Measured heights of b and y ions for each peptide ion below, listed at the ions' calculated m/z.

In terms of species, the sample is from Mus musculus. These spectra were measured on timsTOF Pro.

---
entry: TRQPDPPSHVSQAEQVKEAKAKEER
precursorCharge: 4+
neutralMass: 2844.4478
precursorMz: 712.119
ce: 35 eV
peakList:
- [304.1616, 78, "y2"]
- [348.1772, 71, "b6++"]
- [508.7491, 38, "b9++"]
- [544.8066, 100, "y9++"]
- [598.2944, 24, "b5"]
- [695.3471, 59, "b6"]
- [722.8914, 64, "y12++"]
- [760.4312, 60, "y6"]
- [829.8977, 67, "b15++"]
- [831.4683, 24, "y7"]
- [865.9552, 63, "y15++"]
- [879.4319, 77, "b8"]
- [984.0189, 91, "y17++"]
- [1008.0007, 77, "b18++"]

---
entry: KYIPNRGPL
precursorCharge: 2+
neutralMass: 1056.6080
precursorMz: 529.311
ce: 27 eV
peakList:
- [405.2496, 35, "b3"]
- [442.2773, 10, "y4"]
- [556.3202, 14, "y5"]
- [653.3729, 100, "y6"]
- [766.4570, 75, "y7"]
- [772.4464, 2, "b6"]
- [829.4679, 8, "b7"]
- [929.5203, 28, "y8"]

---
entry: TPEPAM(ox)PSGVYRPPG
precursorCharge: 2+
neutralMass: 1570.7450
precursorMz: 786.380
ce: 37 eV
peakList:
- [328.1503, 47, "b3"]
- [425.2031, 62, "b4"]
- [426.2459, 44, "y4"]
- [496.2402, 35, "b5"]
- [589.3093, 39, "y5"]
- [643.2756, 84, "b6"]
- [745.3992, 58, "y7"]
- [832.4312, 23, "y8"]
- [929.4839, 81, "y9"]
- [983.4503, 100, "b10"]
- [1076.5193, 34, "y10"]

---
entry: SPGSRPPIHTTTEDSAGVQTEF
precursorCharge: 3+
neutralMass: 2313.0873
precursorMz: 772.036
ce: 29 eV
peakList:
- [295.1288, 25, "y2"]
- [396.1765, 65, "y3"]
- [465.2512, 37, "b9++"]
- [485.2467, 8, "b5"]
- [524.2351, 46, "y4"]
- [566.2989, 29, "b11++"]
- [623.3035, 19, "y5"]
- [680.3250, 27, "y6"]
- [681.3441, 20, "b13++"]
- [738.8575, 18, "b14++"]
- [751.3621, 27, "y7"]
- [782.3735, 20, "b15++"]
- [792.4363, 14, "b8"]
- [817.8921, 35, "b16++"]
- [818.3785, 30, "y15++"]
- [838.3941, 16, "y8"]
- [846.4028, 41, "b17++"]
- [895.9370, 100, "b18++"]
- [929.4952, 4, "b9"]
- [953.4211, 16, "y9"]
- [959.9663, 99, "b19++"]
- [993.4818, 6, "y18++"]
- [1010.4902, 55, "b20++"]
- [1030.5428, 14, "b10"]
- [1075.0115, 30, "b21++"]
- [1082.4636, 10, "y10"]

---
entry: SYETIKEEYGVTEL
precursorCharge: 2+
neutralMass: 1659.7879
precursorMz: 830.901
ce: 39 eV
peakList:
- [362.1922, 100, "y3"]
- [380.1452, 43, "b3"]
- [461.2606, 52, "y4"]
- [481.1929, 61, "b4"]
- [518.2820, 87, "y5"]
- [594.2770, 52, "b5"]
- [681.3454, 56, "y6"]
- [722.3719, 52, "b6"]
- [810.3880, 24, "y7"]
- [851.4146, 32, "b7"]
- [980.4571, 56, "b8"]
- [1067.5255, 55, "y9"]

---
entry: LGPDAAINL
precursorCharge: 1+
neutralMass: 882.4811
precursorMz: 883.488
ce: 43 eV
peakList:
- [383.1925, 42, "b4"]
- [430.2660, 33, "y4"]
- [454.2296, 36, "b5"]
- [501.3031, 26, "y5"]
- [525.2667, 71, "b6"]
- [638.3508, 100, "b7"]
- [713.3828, 64, "y7"]
- [752.3937, 33, "b8"]
- [770.4043, 35, "y8"]

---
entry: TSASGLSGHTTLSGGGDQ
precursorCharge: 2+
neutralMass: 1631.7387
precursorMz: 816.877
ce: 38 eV
peakList:
- [319.1248, 36, "y3"]
- [376.1463, 45, "y4"]
- [404.1776, 27, "b5"]
- [433.1678, 42, "y5"]
- [517.2617, 13, "b6"]
- [520.1998, 100, "y6"]
- [604.2937, 19, "b7"]
- [633.2839, 67, "y7"]
- [734.3315, 38, "y8"]
- [798.3741, 83, "b9"]
- [835.3792, 35, "y9"]
- [899.4218, 22, "b10"]
- [1000.4694, 63, "b11"]

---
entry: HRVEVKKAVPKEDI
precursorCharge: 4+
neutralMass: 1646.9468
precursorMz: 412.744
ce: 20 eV
peakList:
- [439.2720, 100, "b7++"]
- [474.7905, 72, "b8++"]
- [504.2664, 41, "y4"]
- [522.2783, 41, "b4"]
- [524.3247, 74, "b9++"]
- [601.3192, 57, "y5"]
- [621.3467, 55, "b5"]
- [700.3876, 86, "y6"]
- [771.4247, 56, "y7"]
- [948.5737, 76, "b8"]